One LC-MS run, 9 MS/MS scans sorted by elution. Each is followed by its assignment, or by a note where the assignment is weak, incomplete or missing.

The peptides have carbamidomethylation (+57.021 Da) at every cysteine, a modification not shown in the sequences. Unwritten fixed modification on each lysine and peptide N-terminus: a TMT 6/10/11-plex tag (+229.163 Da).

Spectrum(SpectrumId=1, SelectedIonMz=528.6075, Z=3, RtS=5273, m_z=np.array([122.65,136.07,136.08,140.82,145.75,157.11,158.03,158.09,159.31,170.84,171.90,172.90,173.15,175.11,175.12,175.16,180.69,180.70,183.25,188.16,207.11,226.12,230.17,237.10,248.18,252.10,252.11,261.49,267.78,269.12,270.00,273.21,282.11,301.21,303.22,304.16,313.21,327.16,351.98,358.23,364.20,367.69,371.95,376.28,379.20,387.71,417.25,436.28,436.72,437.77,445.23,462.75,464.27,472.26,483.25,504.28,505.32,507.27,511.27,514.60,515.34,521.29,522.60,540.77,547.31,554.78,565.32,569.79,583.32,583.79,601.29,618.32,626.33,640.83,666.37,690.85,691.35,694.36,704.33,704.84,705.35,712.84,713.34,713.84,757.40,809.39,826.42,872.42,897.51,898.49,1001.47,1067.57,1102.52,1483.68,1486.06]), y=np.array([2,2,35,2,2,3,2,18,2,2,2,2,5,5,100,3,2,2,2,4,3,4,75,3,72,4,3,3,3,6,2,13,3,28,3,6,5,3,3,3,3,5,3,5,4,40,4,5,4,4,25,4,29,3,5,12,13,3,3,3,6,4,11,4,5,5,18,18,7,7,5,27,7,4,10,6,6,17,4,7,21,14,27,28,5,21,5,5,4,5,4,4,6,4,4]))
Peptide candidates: {"AYTEDRNSLER as its M+1 isotope": "99%"}
Calculated mass: 1581.7950 Da; Residues the ladder does not order: none
Fragment assignments:
m/z 175.12: y1
m/z 230.17: cleaved tag
m/z 387.71: y6^2
m/z 136.08: imm. Y
m/z 464.27: b2
m/z 301.21: b1
m/z 618.32: y5
m/z 445.23: y7^2
m/z 809.39: b5
m/z 705.35: b10^2 isotope
m/z 158.09: y1-NH3
m/z 565.32: b3
m/z 694.36: b4
m/z 273.21: a1
m/z 504.28: y4
m/z 522.60: precursor-NH3^3
m/z 666.37: a4
m/z 583.79: b8^2
m/z 704.84: b10^2
m/z 304.16: y2
m/z 1102.52: y9-NH3
m/z 872.42: y7-NH3
m/z 436.28: a2
m/z 601.29: y5-NH3
m/z 757.40: y6-NH3
m/z 483.25: b6^2
m/z 547.31: b3-H2O
m/z 1001.47: y8-NH3
m/z 436.72: y7-NH3^2
m/z 379.20: y6-NH3^2
m/z 417.25: y3
m/z 157.11: y1-H2O

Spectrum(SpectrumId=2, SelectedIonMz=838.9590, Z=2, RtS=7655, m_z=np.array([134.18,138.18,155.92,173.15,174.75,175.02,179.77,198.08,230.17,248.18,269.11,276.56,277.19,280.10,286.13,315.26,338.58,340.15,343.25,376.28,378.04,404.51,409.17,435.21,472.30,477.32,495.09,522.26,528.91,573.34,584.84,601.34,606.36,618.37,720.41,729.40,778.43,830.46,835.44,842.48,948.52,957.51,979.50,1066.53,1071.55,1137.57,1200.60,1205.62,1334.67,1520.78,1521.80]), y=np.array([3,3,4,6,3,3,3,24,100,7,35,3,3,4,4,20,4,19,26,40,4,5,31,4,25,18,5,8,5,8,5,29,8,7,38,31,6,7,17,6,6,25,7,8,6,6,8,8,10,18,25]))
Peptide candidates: {"LEEQLDNETK": "99%"}
Calculated mass: 1675.9034 Da; Precursor error: +0.0 ppm; Residues the ladder does not order: none
Fragment assignments:
m/z 230.17: cleaved tag
m/z 376.28: y1
m/z 720.41: y4
m/z 729.40: b4
m/z 601.34: b3
m/z 343.25: b1
m/z 957.51: b6
m/z 472.30: b2
m/z 315.26: a1
m/z 477.32: y2
m/z 835.44: y5
m/z 1334.67: y9
m/z 606.36: y3
m/z 573.34: a3
m/z 1205.62: y8
m/z 1200.60: b8
m/z 948.52: y6
m/z 1071.55: b7
m/z 842.48: b5

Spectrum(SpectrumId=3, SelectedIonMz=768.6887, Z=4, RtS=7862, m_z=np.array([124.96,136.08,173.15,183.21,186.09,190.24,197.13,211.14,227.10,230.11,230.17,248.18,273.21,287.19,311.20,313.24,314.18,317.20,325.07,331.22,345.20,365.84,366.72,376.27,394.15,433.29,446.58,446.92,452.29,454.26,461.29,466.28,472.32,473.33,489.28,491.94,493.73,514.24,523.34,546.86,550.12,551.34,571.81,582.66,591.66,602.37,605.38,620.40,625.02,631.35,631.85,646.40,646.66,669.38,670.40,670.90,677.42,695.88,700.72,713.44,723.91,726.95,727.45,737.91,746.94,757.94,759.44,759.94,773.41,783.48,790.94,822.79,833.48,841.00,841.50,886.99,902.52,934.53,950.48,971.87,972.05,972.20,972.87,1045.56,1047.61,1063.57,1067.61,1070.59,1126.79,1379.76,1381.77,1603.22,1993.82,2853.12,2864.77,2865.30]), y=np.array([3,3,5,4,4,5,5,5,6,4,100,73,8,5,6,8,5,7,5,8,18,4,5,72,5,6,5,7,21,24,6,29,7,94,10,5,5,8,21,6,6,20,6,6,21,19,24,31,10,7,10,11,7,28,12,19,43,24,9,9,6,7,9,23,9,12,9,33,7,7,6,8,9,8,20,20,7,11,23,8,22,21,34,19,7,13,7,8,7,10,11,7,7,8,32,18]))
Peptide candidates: {"DQTKPTPLILDEQGRTVDATGK as its M+1 isotope": "90%"}
Calculated mass: 3069.7279 Da; Residues the ladder does not order: Q2-K4, P5-L8, Q13-D18, A19-T20
Fragment assignments:
m/z 230.17: cleaved tag
m/z 376.27: y1
m/z 466.28: b4^2
m/z 605.38: y4
m/z 695.88: y11^2
m/z 841.50: b11^2 isotope
m/z 670.90: b8^2 isotope
m/z 345.20: b1
m/z 670.40: b8^2
m/z 631.85: y10^2 isotope
m/z 727.45: b9^2 isotope
m/z 1070.59: y18^2
m/z 841.00: b11^2
m/z 822.79: b18^3
m/z 631.35: y10^2
m/z 902.52: y7-H2O
m/z 783.48: b10^2
m/z 1067.61: b15-NH3^2
m/z 726.95: b9^2
m/z 317.20: a1
m/z 433.29: y2

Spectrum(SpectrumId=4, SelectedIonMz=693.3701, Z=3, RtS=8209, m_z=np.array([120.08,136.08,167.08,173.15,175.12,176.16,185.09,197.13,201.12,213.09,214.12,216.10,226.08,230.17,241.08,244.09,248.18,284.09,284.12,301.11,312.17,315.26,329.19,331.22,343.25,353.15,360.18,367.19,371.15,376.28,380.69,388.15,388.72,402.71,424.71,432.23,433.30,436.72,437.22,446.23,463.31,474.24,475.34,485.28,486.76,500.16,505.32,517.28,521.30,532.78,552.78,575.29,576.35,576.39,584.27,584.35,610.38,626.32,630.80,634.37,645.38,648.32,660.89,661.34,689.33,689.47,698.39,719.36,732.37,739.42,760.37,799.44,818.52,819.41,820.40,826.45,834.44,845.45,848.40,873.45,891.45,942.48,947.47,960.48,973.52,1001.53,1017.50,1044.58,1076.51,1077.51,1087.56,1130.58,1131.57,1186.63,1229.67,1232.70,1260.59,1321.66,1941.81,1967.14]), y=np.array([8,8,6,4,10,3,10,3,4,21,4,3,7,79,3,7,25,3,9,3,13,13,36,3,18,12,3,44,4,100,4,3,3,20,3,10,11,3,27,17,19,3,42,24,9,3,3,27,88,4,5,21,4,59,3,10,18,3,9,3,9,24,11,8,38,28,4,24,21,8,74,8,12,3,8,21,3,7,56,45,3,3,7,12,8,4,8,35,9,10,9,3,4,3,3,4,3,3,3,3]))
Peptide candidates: {"TDENALSGNEELTVK": "99%"}
Calculated mass: 2077.0945 Da; Precursor error: -2.9 ppm; Residues the ladder does not order: D2-E3, N9-E10
Fragment assignments:
m/z 376.28: y1
m/z 230.17: cleaved tag
m/z 760.37: b5
m/z 576.39: y3
m/z 873.45: b6
m/z 475.34: y2
m/z 689.33: b4
m/z 1044.58: y7-NH3
m/z 689.47: y4
m/z 575.29: b3
m/z 732.37: a5
m/z 818.52: y5
m/z 960.48: b7
m/z 1017.50: b8
m/z 661.34: a4
m/z 845.45: a6
m/z 1260.59: b10
m/z 942.48: b7-H2O
m/z 388.15: internal SGNE
m/z 331.22: b1
m/z 301.11: internal GNE

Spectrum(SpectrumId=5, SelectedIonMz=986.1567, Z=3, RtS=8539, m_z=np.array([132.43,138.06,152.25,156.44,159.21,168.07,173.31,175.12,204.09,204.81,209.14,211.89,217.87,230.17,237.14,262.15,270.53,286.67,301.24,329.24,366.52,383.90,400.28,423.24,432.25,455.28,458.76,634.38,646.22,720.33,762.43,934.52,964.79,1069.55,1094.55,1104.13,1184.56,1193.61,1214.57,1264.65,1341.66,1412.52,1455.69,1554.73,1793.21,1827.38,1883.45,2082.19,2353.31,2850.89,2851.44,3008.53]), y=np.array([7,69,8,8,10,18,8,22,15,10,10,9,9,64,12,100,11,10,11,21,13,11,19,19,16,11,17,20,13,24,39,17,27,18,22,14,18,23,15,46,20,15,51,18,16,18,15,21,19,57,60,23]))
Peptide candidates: {"VAFSGATACVAHVDGVDLHVANTGDSR as its M+1 isotope": "99%"}
Calculated mass: 2954.4508 Da; Residues the ladder does not order: F3-S4, G5-A6, T7-A8, D14-V16, L18-V20, A21-D25
Fragment assignments:
m/z 262.15: y2
m/z 230.17: cleaved tag
m/z 1455.69: y14
m/z 1264.65: b11
m/z 762.43: b6
m/z 720.33: y7
m/z 1193.61: b10
m/z 1094.55: b9
m/z 175.12: y1
m/z 329.24: b1
m/z 634.38: b4
m/z 400.28: b2
m/z 1069.55: y10
m/z 1554.73: y15
m/z 1184.56: y11
m/z 934.52: b8
m/z 237.14: internal HV
m/z 301.24: a1
m/z 209.14: internal HV-CO

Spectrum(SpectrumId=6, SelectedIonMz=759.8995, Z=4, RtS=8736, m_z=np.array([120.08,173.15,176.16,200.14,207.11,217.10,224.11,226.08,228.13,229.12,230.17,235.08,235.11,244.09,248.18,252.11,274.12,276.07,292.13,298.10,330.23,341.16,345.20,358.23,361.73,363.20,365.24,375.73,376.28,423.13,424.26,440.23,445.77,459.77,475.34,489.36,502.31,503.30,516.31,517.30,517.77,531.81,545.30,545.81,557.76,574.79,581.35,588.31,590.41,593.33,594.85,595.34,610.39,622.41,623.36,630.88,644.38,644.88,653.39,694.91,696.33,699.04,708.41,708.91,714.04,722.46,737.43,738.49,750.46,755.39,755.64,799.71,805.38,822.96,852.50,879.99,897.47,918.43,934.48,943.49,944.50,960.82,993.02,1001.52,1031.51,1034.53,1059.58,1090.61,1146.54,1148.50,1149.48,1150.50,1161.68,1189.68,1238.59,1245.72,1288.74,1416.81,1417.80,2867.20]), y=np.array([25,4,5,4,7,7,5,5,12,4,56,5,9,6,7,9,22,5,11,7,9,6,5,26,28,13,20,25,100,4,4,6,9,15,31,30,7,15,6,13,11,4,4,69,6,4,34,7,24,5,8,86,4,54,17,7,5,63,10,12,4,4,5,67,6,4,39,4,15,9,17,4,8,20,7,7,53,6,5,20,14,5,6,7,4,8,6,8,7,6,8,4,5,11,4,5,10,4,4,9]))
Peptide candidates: {"ARQYPWGVVQVENENHCDFVK as its M+3 isotope": "85%"}
Calculated mass: 3032.5333 Da; Residues the ladder does not order: A1-E12, N13-E14
Fragment assignments:
m/z 376.28: y1
m/z 230.17: cleaved tag
m/z 622.41: y3
m/z 897.47: y5
m/z 737.43: y4
m/z 475.34: y2
m/z 120.08: imm. F
m/z 943.49: b14^2
m/z 517.77: y6^2
m/z 1034.53: y6
m/z 440.23: y5-H2O^2
m/z 341.16: internal PWG
m/z 934.48: b14-H2O^2
m/z 423.13: internal CDF
m/z 696.33: y9^2
m/z 574.79: y7^2

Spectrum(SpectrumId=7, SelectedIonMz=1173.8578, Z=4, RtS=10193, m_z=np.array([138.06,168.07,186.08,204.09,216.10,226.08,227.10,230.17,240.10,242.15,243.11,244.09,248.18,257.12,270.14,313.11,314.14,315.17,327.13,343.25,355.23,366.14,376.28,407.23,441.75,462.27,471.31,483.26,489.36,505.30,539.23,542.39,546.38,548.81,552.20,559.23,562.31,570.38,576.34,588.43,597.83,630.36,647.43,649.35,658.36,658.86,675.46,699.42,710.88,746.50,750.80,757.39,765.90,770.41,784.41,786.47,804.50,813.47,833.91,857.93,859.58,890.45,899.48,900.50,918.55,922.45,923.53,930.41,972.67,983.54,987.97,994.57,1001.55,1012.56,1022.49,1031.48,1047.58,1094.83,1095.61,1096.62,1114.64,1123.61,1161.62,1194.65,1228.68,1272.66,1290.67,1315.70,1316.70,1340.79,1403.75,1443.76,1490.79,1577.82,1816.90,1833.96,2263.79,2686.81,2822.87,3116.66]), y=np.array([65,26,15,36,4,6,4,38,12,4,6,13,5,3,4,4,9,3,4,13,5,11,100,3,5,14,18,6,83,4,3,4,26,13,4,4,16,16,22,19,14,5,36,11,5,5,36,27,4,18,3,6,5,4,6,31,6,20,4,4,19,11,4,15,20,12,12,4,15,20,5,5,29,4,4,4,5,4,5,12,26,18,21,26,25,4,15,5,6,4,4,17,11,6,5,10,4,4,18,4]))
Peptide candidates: {"LQVENSTLNSQSTSLMN(+0.98)QNAQLLIQQSSLENENESVIK as its M+1 isotope": "30%", "LQVENSTLNSQSTSLMNQN(+0.98)AQLLIQQSSLENENESVIK as its M+1 isotope": "30%", "LQVENSTLNSQSTSLMNQ(+0.98)NAQLLIQQSSLENENESVIK as its M+1 isotope": "5%", "LQVENSTLNSQSTSLMNQNAQ(+0.98)LLIQQSSLENENESVIK as its M+1 isotope": "5%"}
Fragment assignments, assuming the first:
m/z 376.28: y1
m/z 489.36: y2
m/z 230.17: cleaved tag
m/z 675.46: y4
m/z 1001.55: b7
m/z 699.42: b4
m/z 1114.64: b8
m/z 1228.68: b9
m/z 1161.62: y8
m/z 918.55: y6
m/z 813.47: b5
m/z 983.54: b7-H2O
m/z 588.43: y3
m/z 471.31: b2
m/z 1443.76: b11
m/z 570.38: b3
m/z 900.50: b6
m/z 1290.67: y9
m/z 343.25: b1
m/z 244.09: internal EN
m/z 1096.62: b8-H2O
m/z 1490.79: y11
m/z 314.14: internal QNA
m/z 226.08: internal EN-H2O
m/z 1316.70: b10 isotope
m/z 1577.82: y12
m/z 804.50: y5
m/z 243.11: internal QN
m/z 1047.58: y7
m/z 1315.70: b10
m/z 355.23: internal QLL
m/z 1816.90: y14-NH3
m/z 216.10: internal SQ
m/z 1403.75: y10
m/z 1272.66: y9-H2O
m/z 242.15: internal QL
m/z 542.39: a3
m/z 257.12: internal QQ
m/z 315.17: internal LNS

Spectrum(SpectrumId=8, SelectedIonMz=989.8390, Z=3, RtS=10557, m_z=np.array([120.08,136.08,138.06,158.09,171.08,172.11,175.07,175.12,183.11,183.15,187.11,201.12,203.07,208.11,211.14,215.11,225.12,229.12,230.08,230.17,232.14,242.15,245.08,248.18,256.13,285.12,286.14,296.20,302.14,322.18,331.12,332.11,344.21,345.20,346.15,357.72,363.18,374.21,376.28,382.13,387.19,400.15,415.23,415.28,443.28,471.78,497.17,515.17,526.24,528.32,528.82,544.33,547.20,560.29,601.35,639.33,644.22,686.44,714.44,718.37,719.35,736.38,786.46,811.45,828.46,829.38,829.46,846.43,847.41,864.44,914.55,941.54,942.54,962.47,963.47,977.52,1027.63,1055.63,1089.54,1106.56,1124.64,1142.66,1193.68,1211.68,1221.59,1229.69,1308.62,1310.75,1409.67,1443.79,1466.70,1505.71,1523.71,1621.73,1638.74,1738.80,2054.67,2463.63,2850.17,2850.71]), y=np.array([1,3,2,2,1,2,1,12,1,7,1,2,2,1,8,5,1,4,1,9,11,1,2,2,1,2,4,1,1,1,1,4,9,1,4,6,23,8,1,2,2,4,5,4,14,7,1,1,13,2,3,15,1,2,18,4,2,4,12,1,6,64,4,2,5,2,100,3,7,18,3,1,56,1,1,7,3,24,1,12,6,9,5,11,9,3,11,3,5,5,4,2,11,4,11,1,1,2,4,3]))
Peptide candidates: {"NVTGLDLLSSVDGGTSDEIQPLYMGR as its M+1 isotope": "99%"}
Calculated mass: 2965.4906 Da; Residues the ladder does not order: none
Fragment assignments:
m/z 829.46: b6
m/z 736.38: y6
m/z 942.54: b7
m/z 1055.63: b8
m/z 363.18: y3
m/z 601.35: b4
m/z 864.44: y7
m/z 544.33: b3
m/z 443.28: b2
m/z 526.24: y4
m/z 714.44: b5
m/z 1106.56: y9
m/z 175.12: y1
m/z 232.14: y2
m/z 1308.62: y11
m/z 1211.68: b10-H2O
m/z 1638.74: y15
m/z 1523.71: y14
m/z 230.17: cleaved tag
m/z 344.21: b1
m/z 1221.59: y10
m/z 1142.66: b9
m/z 211.14: internal PL
m/z 374.21: internal PLY
m/z 977.52: y8
m/z 847.41: y7-NH3
m/z 183.15: internal PL-CO
m/z 719.35: y6-NH3
m/z 1124.64: b9-H2O
m/z 1409.67: y12
m/z 1443.79: b12
m/z 215.11: y2-NH3
m/z 415.28: a2
m/z 332.11: internal SDE
m/z 346.15: y3-NH3
m/z 639.33: y5
m/z 286.14: internal GLD
m/z 686.44: a5
m/z 1466.70: y13
m/z 229.12: internal LD
m/z 1310.75: b11-H2O
m/z 136.08: imm. Y
m/z 914.55: a7
m/z 1027.63: a8
m/z 1229.69: b10
m/z 201.12: internal VT
m/z 158.09: y1-NH3
m/z 811.45: b6-H2O
m/z 387.19: internal TGLD
m/z 245.08: internal DE
m/z 1505.71: y14-H2O
m/z 203.07: internal SD
m/z 230.08: internal DGG
m/z 175.07: internal SS
m/z 302.14: internal SVD
m/z 331.12: internal DGGT
m/z 183.11: internal VT-H2O
m/z 242.15: internal IQ
m/z 187.11: internal SV
m/z 1089.54: y9-NH3

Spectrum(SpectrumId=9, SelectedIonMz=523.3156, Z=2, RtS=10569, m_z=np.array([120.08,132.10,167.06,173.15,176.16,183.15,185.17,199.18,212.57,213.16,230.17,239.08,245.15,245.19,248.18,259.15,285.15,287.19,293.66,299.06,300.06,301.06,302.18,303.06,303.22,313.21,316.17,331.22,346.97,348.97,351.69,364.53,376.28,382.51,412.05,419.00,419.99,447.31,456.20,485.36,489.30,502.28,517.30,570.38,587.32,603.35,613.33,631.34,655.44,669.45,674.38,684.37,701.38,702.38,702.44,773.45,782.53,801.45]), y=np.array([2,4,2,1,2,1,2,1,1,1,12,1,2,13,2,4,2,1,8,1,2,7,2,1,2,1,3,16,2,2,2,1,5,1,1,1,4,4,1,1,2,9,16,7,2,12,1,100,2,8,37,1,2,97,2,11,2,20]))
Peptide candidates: {"TWNAVLL": "99%"}
Calculated mass: 1044.6171 Da; Precursor error: -0.4 ppm; Residues the ladder does not order: none
Fragment assignments:
m/z 631.34: b3
m/z 702.38: b4
m/z 674.38: a4
m/z 801.45: b5
m/z 517.30: b2
m/z 331.22: b1
m/z 245.19: y2
m/z 230.17: cleaved tag
m/z 603.35: a3
m/z 773.45: a5
m/z 132.10: y1
m/z 185.17: internal VL-CO
m/z 303.22: a1
m/z 489.30: a2
m/z 684.37: b4-H2O
m/z 213.16: internal VL
m/z 613.33: b3-H2O

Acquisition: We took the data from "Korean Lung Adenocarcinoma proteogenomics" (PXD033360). Species of origin: Homo sapiens. Digest: trypsin. Tandem mass spectra were obtained on Q Exactive by means of HCD fragmentation.